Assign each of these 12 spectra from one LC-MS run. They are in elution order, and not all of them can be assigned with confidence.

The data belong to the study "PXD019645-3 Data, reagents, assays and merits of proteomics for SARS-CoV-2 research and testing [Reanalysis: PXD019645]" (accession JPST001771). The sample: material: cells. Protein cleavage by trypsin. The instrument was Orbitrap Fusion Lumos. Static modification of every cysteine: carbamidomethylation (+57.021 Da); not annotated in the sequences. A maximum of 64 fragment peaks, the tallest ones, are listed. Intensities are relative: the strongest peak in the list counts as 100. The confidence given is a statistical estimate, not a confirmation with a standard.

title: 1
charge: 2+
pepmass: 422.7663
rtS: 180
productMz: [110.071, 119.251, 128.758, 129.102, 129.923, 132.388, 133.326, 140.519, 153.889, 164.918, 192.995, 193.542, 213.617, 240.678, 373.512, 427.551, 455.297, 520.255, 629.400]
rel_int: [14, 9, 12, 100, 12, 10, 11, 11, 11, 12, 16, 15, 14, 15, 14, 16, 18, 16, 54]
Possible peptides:
* KSGISPKK | possible
Peak annotations: [(129.10, "y1-H2O"), (629.40, "y6")]

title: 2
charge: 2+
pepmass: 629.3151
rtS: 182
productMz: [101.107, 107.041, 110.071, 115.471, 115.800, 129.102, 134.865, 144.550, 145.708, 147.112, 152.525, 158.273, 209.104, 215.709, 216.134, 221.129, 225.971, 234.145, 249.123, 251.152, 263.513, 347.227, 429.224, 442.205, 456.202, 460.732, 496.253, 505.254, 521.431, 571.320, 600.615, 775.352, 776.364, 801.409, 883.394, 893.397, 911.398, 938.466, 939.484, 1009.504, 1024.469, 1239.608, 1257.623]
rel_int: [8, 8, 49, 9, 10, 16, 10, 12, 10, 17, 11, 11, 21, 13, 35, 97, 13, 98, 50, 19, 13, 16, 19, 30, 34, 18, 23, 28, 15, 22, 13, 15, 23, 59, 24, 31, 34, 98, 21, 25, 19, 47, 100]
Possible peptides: no confident match

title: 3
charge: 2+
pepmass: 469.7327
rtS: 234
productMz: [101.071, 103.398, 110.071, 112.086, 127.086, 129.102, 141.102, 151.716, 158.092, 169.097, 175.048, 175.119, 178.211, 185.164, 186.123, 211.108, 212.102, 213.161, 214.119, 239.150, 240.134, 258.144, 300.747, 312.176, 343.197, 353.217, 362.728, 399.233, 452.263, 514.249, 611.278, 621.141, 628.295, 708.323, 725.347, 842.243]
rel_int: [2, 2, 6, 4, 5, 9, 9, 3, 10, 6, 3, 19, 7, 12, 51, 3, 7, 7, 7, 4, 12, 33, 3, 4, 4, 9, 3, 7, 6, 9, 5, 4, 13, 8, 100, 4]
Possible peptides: no confident match

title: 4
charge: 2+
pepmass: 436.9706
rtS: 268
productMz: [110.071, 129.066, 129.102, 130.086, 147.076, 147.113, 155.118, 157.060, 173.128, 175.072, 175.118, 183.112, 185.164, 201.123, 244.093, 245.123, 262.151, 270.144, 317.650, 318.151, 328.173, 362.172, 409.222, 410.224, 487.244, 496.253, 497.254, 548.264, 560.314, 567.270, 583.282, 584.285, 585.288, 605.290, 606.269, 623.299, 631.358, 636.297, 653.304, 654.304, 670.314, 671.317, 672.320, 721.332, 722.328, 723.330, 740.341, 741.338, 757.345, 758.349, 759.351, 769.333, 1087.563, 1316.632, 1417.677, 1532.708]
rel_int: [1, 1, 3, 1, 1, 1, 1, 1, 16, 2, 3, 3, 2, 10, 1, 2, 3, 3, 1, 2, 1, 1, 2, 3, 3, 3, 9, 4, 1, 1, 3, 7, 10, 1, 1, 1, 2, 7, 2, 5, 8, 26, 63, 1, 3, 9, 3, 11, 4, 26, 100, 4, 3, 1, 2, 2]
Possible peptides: not identified

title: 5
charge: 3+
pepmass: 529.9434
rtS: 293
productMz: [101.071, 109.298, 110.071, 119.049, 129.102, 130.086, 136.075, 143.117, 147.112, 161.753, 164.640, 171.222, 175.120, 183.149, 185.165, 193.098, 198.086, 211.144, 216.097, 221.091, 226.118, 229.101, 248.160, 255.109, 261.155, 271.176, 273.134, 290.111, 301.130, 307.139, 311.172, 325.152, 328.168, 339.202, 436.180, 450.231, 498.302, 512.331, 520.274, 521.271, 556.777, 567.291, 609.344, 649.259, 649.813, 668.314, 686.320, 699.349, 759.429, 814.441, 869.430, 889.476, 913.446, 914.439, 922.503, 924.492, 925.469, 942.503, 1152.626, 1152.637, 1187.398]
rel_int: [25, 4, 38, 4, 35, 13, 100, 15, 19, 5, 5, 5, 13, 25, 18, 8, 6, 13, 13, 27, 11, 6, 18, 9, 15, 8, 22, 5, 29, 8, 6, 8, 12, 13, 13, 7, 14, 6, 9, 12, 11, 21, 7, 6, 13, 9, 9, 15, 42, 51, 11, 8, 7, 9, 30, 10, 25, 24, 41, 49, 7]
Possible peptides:
* YGSQPLQSTQHITK | probable
Elemental formula: C69H110N20O23; Matched intensity: 54%; Bonds covered: 7 of 13; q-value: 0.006
Peak annotations: [(101.07, "immonium Q"), (110.07, "immonium H"), (129.10, "y1-H2O"), (130.09, "y1-NH3"), (136.08, "immonium Y"), (147.11, "y1"), (183.15, "internal-PL-CO"), (193.10, "a2"), (198.09, "internal-SQ-H2O"), (211.14, "internal-PL"), (216.10, "internal-SQ"), (221.09, "b2"), (226.12, "internal-QP"), (248.16, "y2"), (290.11, "b3-H2O"), (339.20, "internal-QPL"), (436.18, "b4"), (498.30, "y4"), (814.44, "y7"), (924.49, "y8-H2O"), (925.47, "y8-NH3"), (942.50, "y8"), (1152.64, "y10")]

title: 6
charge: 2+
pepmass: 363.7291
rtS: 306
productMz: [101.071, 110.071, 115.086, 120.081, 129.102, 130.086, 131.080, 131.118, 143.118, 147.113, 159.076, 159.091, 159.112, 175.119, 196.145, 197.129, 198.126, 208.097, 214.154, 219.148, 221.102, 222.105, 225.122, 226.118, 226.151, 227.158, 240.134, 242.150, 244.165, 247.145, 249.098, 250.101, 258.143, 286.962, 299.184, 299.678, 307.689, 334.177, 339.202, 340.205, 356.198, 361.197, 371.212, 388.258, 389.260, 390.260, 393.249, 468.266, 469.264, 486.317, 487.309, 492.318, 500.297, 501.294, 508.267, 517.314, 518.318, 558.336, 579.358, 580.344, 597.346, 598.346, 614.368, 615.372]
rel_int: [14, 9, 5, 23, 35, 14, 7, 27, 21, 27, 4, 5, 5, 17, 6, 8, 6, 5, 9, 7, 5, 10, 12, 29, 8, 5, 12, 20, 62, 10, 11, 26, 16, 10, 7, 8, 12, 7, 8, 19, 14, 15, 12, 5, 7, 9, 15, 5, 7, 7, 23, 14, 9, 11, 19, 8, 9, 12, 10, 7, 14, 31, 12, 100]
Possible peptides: unknown

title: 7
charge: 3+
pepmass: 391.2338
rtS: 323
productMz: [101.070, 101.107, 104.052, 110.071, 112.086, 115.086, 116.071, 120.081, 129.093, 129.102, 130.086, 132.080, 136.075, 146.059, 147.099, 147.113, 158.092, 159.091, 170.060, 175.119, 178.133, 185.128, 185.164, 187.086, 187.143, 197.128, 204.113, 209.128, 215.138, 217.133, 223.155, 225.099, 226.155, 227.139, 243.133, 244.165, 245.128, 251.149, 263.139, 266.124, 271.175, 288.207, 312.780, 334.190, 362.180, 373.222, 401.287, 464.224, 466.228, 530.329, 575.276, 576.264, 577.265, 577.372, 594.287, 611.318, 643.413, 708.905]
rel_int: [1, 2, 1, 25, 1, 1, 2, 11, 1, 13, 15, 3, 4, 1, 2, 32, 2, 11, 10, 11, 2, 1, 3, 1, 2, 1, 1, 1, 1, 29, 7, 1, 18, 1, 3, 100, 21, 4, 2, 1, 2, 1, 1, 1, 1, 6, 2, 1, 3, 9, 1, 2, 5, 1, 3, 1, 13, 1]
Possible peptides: unknown

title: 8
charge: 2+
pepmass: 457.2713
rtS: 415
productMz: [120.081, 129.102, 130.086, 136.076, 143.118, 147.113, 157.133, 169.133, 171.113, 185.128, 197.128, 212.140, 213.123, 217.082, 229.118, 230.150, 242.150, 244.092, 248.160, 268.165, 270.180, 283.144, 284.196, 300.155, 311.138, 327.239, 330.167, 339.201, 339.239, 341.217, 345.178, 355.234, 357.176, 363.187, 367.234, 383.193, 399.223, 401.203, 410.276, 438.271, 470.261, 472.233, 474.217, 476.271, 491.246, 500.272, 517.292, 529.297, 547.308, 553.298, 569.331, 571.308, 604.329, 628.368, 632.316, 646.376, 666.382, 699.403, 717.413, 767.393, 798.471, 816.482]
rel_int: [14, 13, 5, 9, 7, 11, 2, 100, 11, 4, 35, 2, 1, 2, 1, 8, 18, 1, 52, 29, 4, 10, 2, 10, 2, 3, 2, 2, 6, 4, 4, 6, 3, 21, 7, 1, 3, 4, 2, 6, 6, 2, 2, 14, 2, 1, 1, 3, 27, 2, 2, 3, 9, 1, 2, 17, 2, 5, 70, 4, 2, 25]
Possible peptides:
* PVAVALDTK | probable
Elemental formula: C41H72N10O13; Matched intensity: 87%; Bonds covered: 8 of 8
Peak annotations: [(129.10, "y1-H2O"), (130.09, "y1-NH3"), (143.12, "internal-VA-CO"), (147.11, "y1"), (157.13, "internal-AL-CO"), (169.13, "a2"), (171.11, "internal-VA"), (185.13, "internal-AL"), (197.13, "b2"), (217.08, "internal-DT"), (229.12, "internal-LD"), (230.15, "y2-H2O"), (242.15, "internal-AVA"), (248.16, "y2"), (268.17, "b3"), (270.18, "internal-VAV"), (284.20, "internal-VAL"), (300.16, "internal-ALD"), (330.17, "internal-LDT"), (339.24, "a4"), (341.22, "internal-VAVA"), (345.18, "y3-H2O"), (355.23, "internal-AVAL"), (363.19, "y3"), (367.23, "b4"), (399.22, "internal-VALD"), (401.20, "internal-ALDT"), (410.28, "a5"), (438.27, "b5"), (476.27, "y4"), (529.30, "y5-H2O"), (547.31, "y5"), (628.37, "y6-H2O"), (646.38, "y6"), (666.38, "b7"), (699.40, "y7-H2O"), (717.41, "y7"), (798.47, "y8-H2O"), (816.48, "y8")]

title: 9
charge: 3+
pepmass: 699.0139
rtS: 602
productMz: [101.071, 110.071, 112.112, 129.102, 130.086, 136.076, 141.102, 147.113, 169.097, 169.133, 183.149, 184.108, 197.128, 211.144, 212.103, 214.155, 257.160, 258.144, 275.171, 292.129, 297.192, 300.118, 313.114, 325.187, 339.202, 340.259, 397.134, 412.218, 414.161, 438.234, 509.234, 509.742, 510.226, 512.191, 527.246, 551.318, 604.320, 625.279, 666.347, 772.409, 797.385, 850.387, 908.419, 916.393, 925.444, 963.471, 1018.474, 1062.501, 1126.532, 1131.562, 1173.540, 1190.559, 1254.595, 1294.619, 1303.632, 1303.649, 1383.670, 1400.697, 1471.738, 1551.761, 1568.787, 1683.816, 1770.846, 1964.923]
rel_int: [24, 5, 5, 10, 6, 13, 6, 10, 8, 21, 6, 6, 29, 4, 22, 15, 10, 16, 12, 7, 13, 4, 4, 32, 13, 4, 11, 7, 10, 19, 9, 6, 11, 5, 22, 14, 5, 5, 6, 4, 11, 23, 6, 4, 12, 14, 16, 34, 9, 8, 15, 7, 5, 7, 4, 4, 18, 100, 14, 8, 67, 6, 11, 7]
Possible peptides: not identified

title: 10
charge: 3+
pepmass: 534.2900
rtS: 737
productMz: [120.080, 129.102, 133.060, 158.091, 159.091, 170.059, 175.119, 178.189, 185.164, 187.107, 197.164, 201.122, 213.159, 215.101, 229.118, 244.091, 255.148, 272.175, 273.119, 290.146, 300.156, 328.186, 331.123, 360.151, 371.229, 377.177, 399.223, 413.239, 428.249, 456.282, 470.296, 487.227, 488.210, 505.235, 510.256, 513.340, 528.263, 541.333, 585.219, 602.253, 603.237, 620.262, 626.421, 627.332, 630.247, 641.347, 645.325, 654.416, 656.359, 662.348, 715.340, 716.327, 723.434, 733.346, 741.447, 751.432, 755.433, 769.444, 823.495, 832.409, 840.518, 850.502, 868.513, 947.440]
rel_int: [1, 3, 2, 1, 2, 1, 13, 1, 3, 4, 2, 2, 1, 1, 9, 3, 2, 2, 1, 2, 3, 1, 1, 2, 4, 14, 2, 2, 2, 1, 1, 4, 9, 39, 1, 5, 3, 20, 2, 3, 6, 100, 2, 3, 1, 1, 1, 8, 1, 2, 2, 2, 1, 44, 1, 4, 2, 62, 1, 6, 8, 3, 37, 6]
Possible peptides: no peptide assigned

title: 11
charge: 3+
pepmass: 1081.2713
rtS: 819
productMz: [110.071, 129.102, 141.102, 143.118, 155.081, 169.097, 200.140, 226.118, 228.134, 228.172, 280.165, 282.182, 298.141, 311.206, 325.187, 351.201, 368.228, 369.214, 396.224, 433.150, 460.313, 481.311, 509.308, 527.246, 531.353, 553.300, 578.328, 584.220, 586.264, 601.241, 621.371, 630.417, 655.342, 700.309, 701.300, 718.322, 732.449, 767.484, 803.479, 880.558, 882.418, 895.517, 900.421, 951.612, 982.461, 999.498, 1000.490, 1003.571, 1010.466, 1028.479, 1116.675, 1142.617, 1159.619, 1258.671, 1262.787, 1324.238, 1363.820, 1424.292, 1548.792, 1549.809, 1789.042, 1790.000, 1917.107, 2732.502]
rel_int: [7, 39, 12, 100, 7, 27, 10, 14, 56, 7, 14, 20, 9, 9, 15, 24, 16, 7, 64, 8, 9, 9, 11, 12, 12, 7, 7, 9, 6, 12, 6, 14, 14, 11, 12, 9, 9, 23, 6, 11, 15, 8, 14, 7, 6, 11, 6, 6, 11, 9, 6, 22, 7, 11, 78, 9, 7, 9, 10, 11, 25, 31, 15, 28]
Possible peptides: not identified

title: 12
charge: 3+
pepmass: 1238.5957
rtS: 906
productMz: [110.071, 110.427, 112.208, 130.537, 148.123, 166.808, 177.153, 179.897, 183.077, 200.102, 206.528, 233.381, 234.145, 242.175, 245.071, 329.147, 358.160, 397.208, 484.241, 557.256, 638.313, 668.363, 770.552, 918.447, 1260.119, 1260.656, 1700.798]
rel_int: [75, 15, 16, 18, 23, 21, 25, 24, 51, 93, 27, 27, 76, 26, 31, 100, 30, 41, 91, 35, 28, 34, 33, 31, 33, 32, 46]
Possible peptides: not identified